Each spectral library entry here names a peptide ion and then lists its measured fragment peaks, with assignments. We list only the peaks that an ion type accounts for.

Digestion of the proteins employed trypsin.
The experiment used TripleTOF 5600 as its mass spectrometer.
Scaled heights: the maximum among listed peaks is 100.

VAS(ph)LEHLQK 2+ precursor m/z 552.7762
110.070 30 imm H
129.102 15 y1-H2O+
130.084 14 y1-NH3+
143.115 16 a2+
240.133 16 b3-H3PO4+
258.145 13 y2-NH3+
353.219 11 b4-H3PO4+
388.253 14 y3+
418.734 41 y7-H3PO4++
525.309 28 y4+
619.308 9 b6-H3PO4+
654.364 13 y5+
767.450 11 y6+
836.460 14 y7-H3PO4+
860.456 8 b8-H3PO4+
907.496 20 y8-H3PO4+
934.437 11 y7+
958.447 7 b8+
1104.549 100 precursor+
Posterior probability: 0.99